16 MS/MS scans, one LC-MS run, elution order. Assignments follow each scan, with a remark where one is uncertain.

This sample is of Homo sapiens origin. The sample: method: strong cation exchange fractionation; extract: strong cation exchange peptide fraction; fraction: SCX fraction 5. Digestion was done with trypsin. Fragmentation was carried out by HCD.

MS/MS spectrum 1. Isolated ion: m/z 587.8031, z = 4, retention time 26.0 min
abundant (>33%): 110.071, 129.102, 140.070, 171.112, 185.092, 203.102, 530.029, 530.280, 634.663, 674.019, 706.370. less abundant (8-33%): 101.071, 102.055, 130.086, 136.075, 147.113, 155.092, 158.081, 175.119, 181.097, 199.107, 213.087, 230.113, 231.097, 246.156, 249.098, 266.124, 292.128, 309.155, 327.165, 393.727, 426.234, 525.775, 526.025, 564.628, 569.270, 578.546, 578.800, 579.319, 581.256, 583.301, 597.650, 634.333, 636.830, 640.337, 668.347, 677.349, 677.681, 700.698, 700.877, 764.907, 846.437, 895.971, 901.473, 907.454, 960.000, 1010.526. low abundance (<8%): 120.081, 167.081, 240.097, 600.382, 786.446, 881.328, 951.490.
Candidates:
#1 ETPTQVYQKDKQDADRPLSK as its M+1 isotope - 0.90
Modifications: none
Interpreted peaks: 101.07 imm Q, 102.06 a1, 129.10 y1-H2O, 130.09 y1-NH3, 136.08 imm Y, 147.11 y1, 203.10 a2, 213.09 b2-H2O, 231.10 b2, 309.16 int. PTQ-H2O, 327.17 int. PTQ, 393.73 y7(2+), 426.23 int. PTQV, 530.03 y18(4+), 530.28 y18(4+) iso1, 564.63 y14(3+), 579.32 y10(2+), 583.30 precursor-NH3(4+), 597.65 y15(3+), 600.38 y5, 636.83 y11(2+), 640.34 y16(3+), 674.02 y17(3+), 700.88 y12(2+), 706.37 y18(3+), 764.91 y13(2+), 786.45 y7, 846.44 y14(2+), 895.97 y15(2+), 901.47 y8, 951.49 y16-NH3(2+), 960.00 y16(2+), 1010.53 y17(2+)

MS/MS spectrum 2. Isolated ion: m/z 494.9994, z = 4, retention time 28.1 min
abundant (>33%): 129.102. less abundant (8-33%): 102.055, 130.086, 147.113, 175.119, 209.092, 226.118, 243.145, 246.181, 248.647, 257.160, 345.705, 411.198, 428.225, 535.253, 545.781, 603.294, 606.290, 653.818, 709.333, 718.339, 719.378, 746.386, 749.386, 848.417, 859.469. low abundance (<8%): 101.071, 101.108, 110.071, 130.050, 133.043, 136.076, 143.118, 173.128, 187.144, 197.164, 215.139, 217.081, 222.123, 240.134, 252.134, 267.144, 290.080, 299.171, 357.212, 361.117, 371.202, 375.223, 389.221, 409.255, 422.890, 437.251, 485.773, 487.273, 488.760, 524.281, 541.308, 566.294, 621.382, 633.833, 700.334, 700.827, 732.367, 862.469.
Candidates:
#1 NKQGLETDNKELAC[Carbamidomethyl]EVK as its M+1 isotope - 0.90
Modifications: carbamidomethylation on C14
Interpreted peaks: 101.07 imm Q, 101.11 imm K, 102.06 imm E, 129.10 y1-H2O, 130.09 y1-NH3, 133.04 imm C(cam), 147.11 y1, 217.08 int. TD, 226.12 b2-NH3, 243.15 b2, 246.18 y2, 257.16 int. KQ, 290.08 int. C[Carbamidomethyl]E, 299.17 int. QGL, 357.21 y3-H2O, 361.12 int. AC[Carbamidomethyl]E, 371.20 b3, 375.22 y3, 411.20 b4-NH3, 428.23 b4, 488.76 y8(2+), 524.28 b5-NH3, 535.25 y4, 541.31 b5, 545.78 y9(2+), 603.29 y10(2+), 606.29 y5, 653.82 y11(2+), 709.33 y12-H2O(2+), 718.34 y12(2+), 719.38 y6, 848.42 y7

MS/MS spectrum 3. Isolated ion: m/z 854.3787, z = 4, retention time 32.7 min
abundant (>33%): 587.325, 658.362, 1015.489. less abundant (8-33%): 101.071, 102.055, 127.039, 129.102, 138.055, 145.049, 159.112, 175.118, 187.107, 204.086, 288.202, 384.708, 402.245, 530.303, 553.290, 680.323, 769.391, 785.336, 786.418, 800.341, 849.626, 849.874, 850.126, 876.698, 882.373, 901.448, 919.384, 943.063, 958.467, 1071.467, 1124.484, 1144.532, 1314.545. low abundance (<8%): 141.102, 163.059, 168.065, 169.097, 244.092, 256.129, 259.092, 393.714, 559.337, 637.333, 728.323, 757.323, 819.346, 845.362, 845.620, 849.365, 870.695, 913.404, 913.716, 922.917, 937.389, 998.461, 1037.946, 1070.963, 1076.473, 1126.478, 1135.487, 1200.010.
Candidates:
#1 VSSYKDWEESKDDQKDAEEEGGDQAGQNIR as its M+1 isotope - 0.90
Modifications: none
Interpreted peaks: 101.07 imm Q, 102.06 imm E, 159.11 a2, 169.10 b2-H2O, 175.12 y1, 187.11 b2, 244.09 int. DQ, 256.13 b3-H2O, 259.09 int. EE, 288.20 y2, 393.71 y7(2+), 402.25 y3, 530.30 y4, 587.33 y5, 658.36 y6, 680.32 b6, 728.32 y14-H2O(2+), 757.32 b19(3+), 769.39 y7-NH3, 785.34 b13(2+), 786.42 y7, 800.34 b20(3+), 819.35 b21(3+), 849.37 b14(2+), 849.63 precursor-H2O(4+), 849.87 precursor-NH3(4+), 850.13 precursor-NH3(4+) iso1, 876.70 b23(3+), 901.45 y8, 919.38 b24(3+), 922.92 y17(2+), 943.06 b25(3+), 958.47 y9, 998.46 y10-NH3, 1015.49 y10, 1037.95 y19(2+), 1070.96 b18(2+), 1071.47 b18(2+) iso1, 1076.47 y28(3+), 1124.48 b9, 1126.48 b19-H2O(2+), 1135.49 b19(2+), 1144.53 y11, 1200.01 b20(2+), 1314.55 b23(2+)

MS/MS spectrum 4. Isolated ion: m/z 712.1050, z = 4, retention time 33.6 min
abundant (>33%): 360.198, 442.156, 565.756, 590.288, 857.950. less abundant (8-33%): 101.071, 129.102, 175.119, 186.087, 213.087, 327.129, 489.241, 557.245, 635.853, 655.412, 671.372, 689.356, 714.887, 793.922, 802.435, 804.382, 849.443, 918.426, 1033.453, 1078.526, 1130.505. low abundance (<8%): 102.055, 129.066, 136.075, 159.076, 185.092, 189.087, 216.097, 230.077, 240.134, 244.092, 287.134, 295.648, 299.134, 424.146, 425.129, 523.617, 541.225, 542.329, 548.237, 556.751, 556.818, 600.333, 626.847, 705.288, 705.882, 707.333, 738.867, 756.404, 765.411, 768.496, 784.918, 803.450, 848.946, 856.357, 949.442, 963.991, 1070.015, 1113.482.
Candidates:
#1 KKEGVILTNESAASTGQPDNDVTEGQR as its M+1 isotope - 0.90
Modifications: none
Interpreted peaks: 101.07 imm Q, 102.06 imm E, 129.10 b2(2+), 159.08 int. SA, 175.12 y1, 185.09 int. PD-CO, 186.09 int. GQ, 189.09 int. ST, 213.09 int. PD, 216.10 int. TN, 230.08 int. DN, 244.09 int. NE, 287.13 y5-NH3(2+), 295.65 y5(2+), 327.13 int. PDN, 360.20 y3, 442.16 int. PDND, 489.24 y4, 541.23 int. PDNDV, 542.33 b5, 556.75 y10-H2O(2+), 556.82 b10(2+), 557.25 y10-NH3(2+), 565.76 y10(2+), 590.29 y5, 600.33 b11(2+), 626.85 b12-H2O(2+), 635.85 b12(2+), 655.41 b6, 671.37 b13(2+), 689.36 y6, 705.88 b14-H2O(2+), 714.89 b14(2+), 756.40 b15-H2O(2+), 765.41 b15(2+), 768.50 b7, 784.92 b16-H2O(2+), 793.92 b16(2+), 804.38 y7, 848.95 b17-H2O(2+), 849.44 b17-NH3(2+), 857.95 b17(2+), 918.43 y8, 963.99 b19(2+), 1033.45 y9, 1070.02 b21-NH3(2+), 1078.53 b21(2+), 1113.48 y10-NH3, 1130.51 y10

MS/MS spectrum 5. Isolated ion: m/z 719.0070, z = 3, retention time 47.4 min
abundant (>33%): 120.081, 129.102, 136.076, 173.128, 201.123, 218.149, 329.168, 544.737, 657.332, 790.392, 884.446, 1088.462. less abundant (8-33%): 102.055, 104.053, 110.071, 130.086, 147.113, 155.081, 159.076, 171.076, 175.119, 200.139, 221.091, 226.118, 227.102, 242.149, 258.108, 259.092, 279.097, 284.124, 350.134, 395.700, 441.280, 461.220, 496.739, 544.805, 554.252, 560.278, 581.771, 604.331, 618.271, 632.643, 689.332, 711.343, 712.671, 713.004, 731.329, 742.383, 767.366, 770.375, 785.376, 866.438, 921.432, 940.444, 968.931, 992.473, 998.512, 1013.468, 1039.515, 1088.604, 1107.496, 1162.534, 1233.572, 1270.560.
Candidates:
#1 EELREQVYDAMGEKEEAK as its M+1 isotope - 0.90
Modifications: none
Interpreted peaks: 102.06 a1, 104.05 imm M, 129.10 y1-H2O, 130.09 y1-NH3, 136.08 imm Y, 147.11 y1, 200.14 y2-H2O, 201.12 y2-NH3, 218.15 y2, 258.11 int. EQ, 259.09 b2, 279.10 int. YD, 350.13 int. YDA, 395.70 y7(2+), 461.22 y8(2+), 496.74 y9(2+), 554.25 y10(2+), 581.77 b9(2+), 604.33 y5, 632.64 y16(3+), 712.67 precursor-H2O(3+), 713.00 precursor-H2O(3+) iso1, 767.37 b6-H2O, 785.38 b6, 790.39 y7, 866.44 b7-H2O, 884.45 b7, 921.43 y8, 968.93 b16(2+), 992.47 y9, 1107.50 y10, 1162.53 b9, 1233.57 b10, 1270.56 y11

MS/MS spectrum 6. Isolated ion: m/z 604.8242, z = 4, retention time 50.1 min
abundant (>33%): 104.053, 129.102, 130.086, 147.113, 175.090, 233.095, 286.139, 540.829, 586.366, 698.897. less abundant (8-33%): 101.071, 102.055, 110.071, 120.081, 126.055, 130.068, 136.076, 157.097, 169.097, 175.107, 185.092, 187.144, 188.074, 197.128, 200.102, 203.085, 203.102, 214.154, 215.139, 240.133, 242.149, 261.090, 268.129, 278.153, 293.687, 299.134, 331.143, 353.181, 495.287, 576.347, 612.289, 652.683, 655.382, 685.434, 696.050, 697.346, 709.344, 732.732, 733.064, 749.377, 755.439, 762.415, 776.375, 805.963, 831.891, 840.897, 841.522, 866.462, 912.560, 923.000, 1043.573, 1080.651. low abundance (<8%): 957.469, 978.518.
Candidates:
#1 MAQLQLENKELESEKEQLKK - 0.90
Modifications: none
Precursor mass error: -0.1 ppm
Interpreted peaks: 101.07 imm Q, 102.06 imm E, 104.05 imm M, 129.10 y1-H2O, 130.09 y1-NH3, 147.11 y1, 175.09 a2, 203.09 b2, 331.14 b3, 495.29 y8(2+), 696.05 y17(3+), 762.42 y19(3+), 866.46 y14(2+), 923.00 y15(2+), 978.52 y16-NH3(2+), 1043.57 y17(2+)
Another precursor seems to contribute: TTTLSGTAPAAGVVPSRVK (3+, m/z 605.01): 203.10 b2, 586.37 y5, 685.43 y6, 841.52 y8, 912.56 y9, 1080.65 y11

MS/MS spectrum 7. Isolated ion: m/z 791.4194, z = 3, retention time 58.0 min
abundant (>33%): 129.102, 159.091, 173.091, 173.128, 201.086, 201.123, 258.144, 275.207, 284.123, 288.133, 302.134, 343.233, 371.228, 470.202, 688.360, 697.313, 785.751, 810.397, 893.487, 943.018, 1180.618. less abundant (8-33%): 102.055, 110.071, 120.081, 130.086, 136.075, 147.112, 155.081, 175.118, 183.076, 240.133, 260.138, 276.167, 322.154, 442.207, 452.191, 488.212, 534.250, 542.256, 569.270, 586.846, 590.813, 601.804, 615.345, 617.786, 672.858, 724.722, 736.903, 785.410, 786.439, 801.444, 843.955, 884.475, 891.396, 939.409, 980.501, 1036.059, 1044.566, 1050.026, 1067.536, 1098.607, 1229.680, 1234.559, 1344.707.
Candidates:
#1 EATWVVDVKN[Deamidated]GKGSVLPNSDKK - 0.99
Modifications: deamidation on N10
Precursor mass error: -0.8 ppm
Interpreted peaks: 102.06 a1, 129.10 y1-H2O, 130.09 y1-NH3, 147.11 y1, 159.09 imm W, 173.09 a2, 183.08 b2-H2O, 201.09 b2, 260.14 int. TW-CO, 275.21 y2, 284.12 b3-H2O, 288.13 int. TW, 302.13 b3, 470.20 b4-H2O, 488.21 b4, 542.26 int. PNSDK, 569.27 b5-H2O, 615.35 y12(2+), 672.86 y13(2+), 688.36 y6, 724.72 y20(3+), 736.90 y14(2+), 785.41 precursor-H2O(3+), 785.75 precursor-H2O(3+) iso1, 786.44 y15(2+), 801.44 y7, 843.96 y16(2+), 884.48 y17-H2O(2+), 893.49 y17(2+), 943.02 y18(2+), 1036.06 y19(2+), 1044.57 y10, 1229.68 y12, 1344.71 y13

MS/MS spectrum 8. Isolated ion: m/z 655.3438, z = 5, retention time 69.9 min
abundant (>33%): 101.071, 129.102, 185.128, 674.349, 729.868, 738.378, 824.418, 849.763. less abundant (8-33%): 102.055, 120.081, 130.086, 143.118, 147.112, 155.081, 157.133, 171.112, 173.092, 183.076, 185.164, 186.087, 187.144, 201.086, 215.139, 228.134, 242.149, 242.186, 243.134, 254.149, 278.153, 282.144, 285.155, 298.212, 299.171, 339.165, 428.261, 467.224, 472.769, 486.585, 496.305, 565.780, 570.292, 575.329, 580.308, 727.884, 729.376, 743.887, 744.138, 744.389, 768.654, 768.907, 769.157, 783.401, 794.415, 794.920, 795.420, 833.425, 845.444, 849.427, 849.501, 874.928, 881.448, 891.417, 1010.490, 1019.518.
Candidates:
#1 EAVGQLKPTGKEDTQTLQSLQKENQELMK as its M+1 isotope - 0.90
Modifications: none
Interpreted peaks: 101.07 imm Q, 102.06 a1, 129.10 y1-H2O, 130.09 y1-NH3, 147.11 y1, 173.09 a2, 183.08 b2-H2O, 201.09 b2, 228.13 int. AVG, 278.15 y2, 282.14 b3-H2O, 285.16 int. VGQ, 299.17 int. GQL, 339.17 b4-H2O, 467.22 b5-H2O, 565.78 y9-NH3(2+), 580.31 b6-H2O, 674.35 y11(2+), 727.88 b14(2+), 729.38 y12-H2O(2+), 729.87 y12-NH3(2+), 738.38 y12(2+), 783.40 y20(3+), 794.92 y13(2+), 795.42 y13(2+) iso1, 833.43 b16-H2O(2+), 845.44 y14(2+), 849.43 y22(3+), 849.76 y22(3+) iso1, 891.42 y7, 1019.52 y8

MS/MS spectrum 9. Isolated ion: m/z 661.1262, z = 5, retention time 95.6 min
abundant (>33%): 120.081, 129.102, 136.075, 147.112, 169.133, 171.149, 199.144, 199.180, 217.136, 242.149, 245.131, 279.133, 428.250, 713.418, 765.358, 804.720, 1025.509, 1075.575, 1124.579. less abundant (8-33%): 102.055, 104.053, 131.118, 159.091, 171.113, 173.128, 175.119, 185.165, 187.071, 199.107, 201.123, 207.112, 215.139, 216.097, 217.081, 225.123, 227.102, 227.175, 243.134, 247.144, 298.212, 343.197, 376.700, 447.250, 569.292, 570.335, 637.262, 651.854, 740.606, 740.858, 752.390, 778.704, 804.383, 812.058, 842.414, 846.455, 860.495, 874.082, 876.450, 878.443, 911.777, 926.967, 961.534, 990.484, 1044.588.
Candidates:
#1 IQTPELGEVFQNKDSDYLKNDNPEEHLK as its M+1 isotope - 0.60
#2 something else - 0.40
Interpreted peaks: 102.06 imm E, 120.08 imm F, 129.10 y1-H2O, 136.08 imm Y, 147.11 y1, 225.12 b2-NH3, 242.15 b2, 343.20 b3, 376.70 y6(2+), 569.29 b5, 752.39 y6, 778.70 y19(3+)

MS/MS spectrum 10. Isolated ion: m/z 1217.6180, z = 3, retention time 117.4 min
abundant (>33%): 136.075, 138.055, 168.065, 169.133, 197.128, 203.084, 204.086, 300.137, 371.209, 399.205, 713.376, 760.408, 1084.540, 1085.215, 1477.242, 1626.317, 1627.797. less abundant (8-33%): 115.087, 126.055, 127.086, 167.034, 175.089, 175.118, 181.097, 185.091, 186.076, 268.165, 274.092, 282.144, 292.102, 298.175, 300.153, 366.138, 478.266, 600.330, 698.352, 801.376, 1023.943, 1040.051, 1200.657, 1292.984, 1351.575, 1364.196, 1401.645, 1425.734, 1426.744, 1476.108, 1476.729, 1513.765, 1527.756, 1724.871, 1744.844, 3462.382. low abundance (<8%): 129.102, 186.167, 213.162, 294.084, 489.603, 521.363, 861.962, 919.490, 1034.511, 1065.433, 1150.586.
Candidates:
#1 AMPVPTTPEFQSPVTTDQPISPEPITQPSC[Carbamidomethyl]IKR as its M+1 isotope - 0.75
#2 AMPVPTTPEFQ[Deamidated]SPVTTDQPISPEPITQPSC[Carbamidomethyl]IKR - 0.10
#3 something else - 0.15
Interpreted peaks (first sequence): 175.09 a2, 175.12 y1, 203.08 b2, 282.14 int. PTT-H2O, 298.18 int. VPT, 300.14 b3, 300.15 int. PTT, 371.21 a4, 399.21 b4, 600.33 y10(2+), 698.35 b7, 713.38 y12(2+), 760.41 y6, 861.96 y15(2+), 1425.73 y12, 1426.74 y12 iso1, 1476.73 y26(2+), 1477.24 y26(2+) iso1, 1626.32 y29(2+)

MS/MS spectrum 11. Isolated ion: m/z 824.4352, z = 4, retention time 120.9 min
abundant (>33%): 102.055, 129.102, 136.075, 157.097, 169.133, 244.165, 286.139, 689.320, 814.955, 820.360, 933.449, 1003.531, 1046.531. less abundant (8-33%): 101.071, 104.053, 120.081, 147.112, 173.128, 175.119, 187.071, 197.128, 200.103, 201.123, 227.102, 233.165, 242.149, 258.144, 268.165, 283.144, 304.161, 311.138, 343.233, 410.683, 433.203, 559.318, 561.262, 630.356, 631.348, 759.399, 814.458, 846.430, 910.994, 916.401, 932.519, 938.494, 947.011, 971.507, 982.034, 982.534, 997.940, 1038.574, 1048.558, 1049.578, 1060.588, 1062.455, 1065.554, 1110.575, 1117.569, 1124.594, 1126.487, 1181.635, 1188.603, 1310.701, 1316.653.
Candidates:
#1 VGEPVALSEEERLKLAQQQAALLMQQEER as its M+1 isotope - 0.90
Modifications: none
Interpreted peaks: 101.07 imm Q, 102.06 imm E, 104.05 imm M, 129.10 a2, 157.10 b2, 169.13 int. PV-CO, 173.13 int. LS-CO, 175.12 y1, 187.07 int. GE, 197.13 int. PV, 200.10 int. AQ, 201.12 int. LS, 227.10 int. EP, 258.14 a3, 268.17 int. PVA, 286.14 b3, 304.16 y2, 410.68 y6(2+), 433.20 y3, 561.26 y4, 689.32 y5, 820.36 y6, 933.45 y7, 1003.53 y26(3+), 1046.53 y8, 1065.55 y28(3+), 1117.57 y9, 1124.59 b21(2+), 1188.60 y10, 1316.65 y11

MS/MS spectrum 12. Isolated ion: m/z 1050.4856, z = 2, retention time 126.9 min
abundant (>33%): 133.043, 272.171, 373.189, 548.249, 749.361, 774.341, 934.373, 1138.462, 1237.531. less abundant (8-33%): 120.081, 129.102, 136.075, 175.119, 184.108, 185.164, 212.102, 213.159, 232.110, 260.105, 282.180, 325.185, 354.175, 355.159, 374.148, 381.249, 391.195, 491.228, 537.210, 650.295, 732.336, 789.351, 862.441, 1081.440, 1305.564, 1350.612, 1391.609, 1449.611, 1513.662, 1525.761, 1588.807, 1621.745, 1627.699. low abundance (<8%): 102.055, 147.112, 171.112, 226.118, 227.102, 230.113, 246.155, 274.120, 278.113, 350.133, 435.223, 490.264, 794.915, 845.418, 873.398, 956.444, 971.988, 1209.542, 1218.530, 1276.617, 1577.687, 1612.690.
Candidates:
#1 VIC[Carbamidomethyl]VNYLVGFC[Carbamidomethyl]PEGPSC[Carbamidomethyl]K as its M+1 isotope - 0.90
Modifications: carbamidomethylation on C3, carbamidomethylation on C11 and carbamidomethylation on C17
Interpreted peaks: 102.06 imm E, 120.08 imm F, 129.10 y1-H2O, 133.04 imm C(cam), 136.08 imm Y, 147.11 y1, 185.16 a2, 213.16 b2, 227.10 int. PE, 232.11 int. C[Carbamidomethyl]V-CO, 260.11 int. C[Carbamidomethyl]V, 274.12 int. IC[Carbamidomethyl], 278.11 int. NY, 373.19 b3, 374.15 int. C[Carbamidomethyl]VN, 391.20 int. NYL, 490.26 int. VNYL, 491.23 y4, 537.21 int. C[Carbamidomethyl]VNY, 548.25 y5, 732.34 b6-NH3, 749.36 b6, 774.34 y7, 845.42 b7-NH3, 862.44 b7, 934.37 y8, 1081.44 y9, 1138.46 y10, 1237.53 y11, 1350.61 y12, 1513.66 y13

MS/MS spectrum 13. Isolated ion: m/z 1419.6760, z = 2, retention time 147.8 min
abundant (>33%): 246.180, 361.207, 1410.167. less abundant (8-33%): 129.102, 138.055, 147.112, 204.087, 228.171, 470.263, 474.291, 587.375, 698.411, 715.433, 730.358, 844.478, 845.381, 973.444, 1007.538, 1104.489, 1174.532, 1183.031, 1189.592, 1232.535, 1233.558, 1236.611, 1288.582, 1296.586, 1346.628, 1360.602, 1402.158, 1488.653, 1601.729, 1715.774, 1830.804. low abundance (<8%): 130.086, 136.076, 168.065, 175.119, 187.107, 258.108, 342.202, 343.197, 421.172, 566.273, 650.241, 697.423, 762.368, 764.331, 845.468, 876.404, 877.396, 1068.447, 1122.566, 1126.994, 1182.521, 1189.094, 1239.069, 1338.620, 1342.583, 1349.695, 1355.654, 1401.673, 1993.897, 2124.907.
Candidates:
#1 EMAEIRDQMQQQLNDYEQLLDVK as its M+1 isotope - 0.90
Modifications: none
Interpreted peaks: 129.10 y1-H2O, 130.09 y1-NH3, 136.08 imm Y, 147.11 y1, 228.17 y2-H2O, 246.18 y2, 258.11 int. EQ, 342.20 int. LLD, 343.20 y3-H2O, 361.21 y3, 421.17 int. YEQ, 470.26 int. QLLD, 474.29 y4, 587.38 y5, 697.42 y6-H2O, 698.41 y6-NH3, 715.43 y6, 730.36 b6, 844.48 y7, 845.38 b7, 973.44 b8, 1007.54 y8, 1104.49 b9, 1122.57 y9, 1182.52 b19(2+), 1183.03 b19(2+) iso1, 1189.09 y19(2+), 1189.59 y19(2+) iso1, 1232.54 b10, 1236.61 y10, 1239.07 b20(2+), 1296.59 b21(2+), 1342.58 b11-H2O, 1349.70 y11, 1360.60 b11, 1410.17 precursor-H2O(2+), 1488.65 b12, 1601.73 b13, 1715.77 b14, 1830.80 b15

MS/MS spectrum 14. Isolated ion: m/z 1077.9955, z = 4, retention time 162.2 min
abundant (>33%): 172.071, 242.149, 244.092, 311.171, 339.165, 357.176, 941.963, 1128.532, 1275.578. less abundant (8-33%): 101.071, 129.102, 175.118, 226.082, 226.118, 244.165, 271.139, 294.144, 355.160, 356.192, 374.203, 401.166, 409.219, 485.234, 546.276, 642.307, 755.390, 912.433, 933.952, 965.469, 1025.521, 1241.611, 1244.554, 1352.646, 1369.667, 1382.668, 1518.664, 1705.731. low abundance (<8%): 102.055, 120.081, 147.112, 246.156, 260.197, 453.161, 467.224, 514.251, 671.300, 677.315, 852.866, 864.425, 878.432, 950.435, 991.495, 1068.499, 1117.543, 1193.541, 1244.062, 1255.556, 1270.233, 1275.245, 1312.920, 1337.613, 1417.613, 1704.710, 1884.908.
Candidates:
#1 ENIQPGQEYNFLKMEPQEVESLGETYDFDSIMHYAR as its M+1 isotope - 0.85
#2 something else - 0.15
Modifications: none
Interpreted peaks: 101.07 imm Q, 102.06 a1, 120.08 imm F, 175.12 y1, 226.08 b2-H2O, 244.09 b2, 246.16 y2, 339.17 y5(2+), 355.16 int. EPQ, 356.19 int. NIQ, 357.18 b3, 409.22 y3, 467.22 b4-H2O, 485.23 b4, 546.28 y4, 677.32 y5, 852.87 y14(2+), 1193.54 b20-H2O(2+), 1244.06 y21(2+), 1244.55 y21(2+) iso1, 1275.25 y32(3+), 1275.58 y32(3+) iso1, 1417.61 y11, 1518.66 y12, 1704.71 y14

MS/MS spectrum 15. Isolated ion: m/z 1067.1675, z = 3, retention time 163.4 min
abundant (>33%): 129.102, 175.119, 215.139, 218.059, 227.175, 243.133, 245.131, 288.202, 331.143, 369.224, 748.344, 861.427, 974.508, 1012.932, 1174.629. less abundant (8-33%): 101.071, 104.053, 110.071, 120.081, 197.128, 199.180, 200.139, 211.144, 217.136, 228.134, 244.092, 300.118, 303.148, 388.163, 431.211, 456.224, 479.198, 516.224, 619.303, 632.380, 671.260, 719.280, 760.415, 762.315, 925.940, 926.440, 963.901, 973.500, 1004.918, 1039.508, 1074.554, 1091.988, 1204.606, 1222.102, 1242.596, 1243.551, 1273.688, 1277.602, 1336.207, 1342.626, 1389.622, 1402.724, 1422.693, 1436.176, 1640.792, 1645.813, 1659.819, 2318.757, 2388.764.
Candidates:
#1 C[Carbamidomethyl]GLGQENSDNEHLVENEVSLLLEESDLR as its M+1 isotope - 0.90
Modifications: carbamidomethylation on C1
Interpreted peaks: 101.07 imm Q, 110.07 imm H, 175.12 y1, 199.18 int. LL-CO, 215.14 int. LE-CO, 218.06 b2, 227.18 int. LL, 228.13 int. GLG, 243.13 int. LE, 244.09 int. EN, 288.20 y2, 303.15 a3, 331.14 b3, 388.16 b4, 516.22 b5, 619.30 y5, 671.26 b12(2+), 719.28 b13-NH3(2+), 748.34 y6, 861.43 y7, 974.51 y8, 1012.93 b18(2+), 1174.63 y10, 1273.69 y11, 1277.60 y22(2+), 1389.62 b25-H2O(2+), 1402.72 y12, 1645.81 y14

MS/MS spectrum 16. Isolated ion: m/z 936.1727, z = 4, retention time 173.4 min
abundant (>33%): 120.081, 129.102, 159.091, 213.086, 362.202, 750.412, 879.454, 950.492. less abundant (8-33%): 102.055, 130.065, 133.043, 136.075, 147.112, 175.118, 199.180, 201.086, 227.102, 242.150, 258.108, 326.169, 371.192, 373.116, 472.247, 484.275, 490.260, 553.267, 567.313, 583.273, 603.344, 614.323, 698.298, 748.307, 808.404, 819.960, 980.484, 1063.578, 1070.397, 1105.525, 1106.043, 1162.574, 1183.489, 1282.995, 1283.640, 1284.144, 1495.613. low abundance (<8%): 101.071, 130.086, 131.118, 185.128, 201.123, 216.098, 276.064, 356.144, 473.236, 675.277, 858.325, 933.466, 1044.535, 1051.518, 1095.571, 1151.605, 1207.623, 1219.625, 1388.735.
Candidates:
#1 WKGFSDEDNTWEPEENLDC[Carbamidomethyl]PDLIAEFLQSQK as its M+1 isotope - 0.90
Modifications: carbamidomethylation on C19
Interpreted peaks: 101.07 imm Q, 102.06 imm E, 120.08 imm F, 129.10 y1-H2O, 130.09 y1-NH3, 133.04 imm C(cam), 147.11 y1, 159.09 imm W, 185.13 int. IA, 201.09 int. AE, 213.09 int. PD, 216.10 int. NT, 227.10 int. EP, 242.15 int. LQ, 276.06 int. DC[Carbamidomethyl], 326.17 int. PDL, 356.14 int. EPE, 362.20 y3, 373.12 int. DC[Carbamidomethyl]P, 472.25 y4-H2O, 473.24 y4-NH3, 490.26 y4, 583.27 int. PEENL, 603.34 y5, 675.28 b11-NH3(2+), 698.30 int. PEENLD, 748.31 b12(2+), 750.41 y6, 879.45 y7, 933.47 y8-NH3, 950.49 y8, 1063.58 y9, 1283.00 b21(2+), 1388.74 y12, 1495.61 b12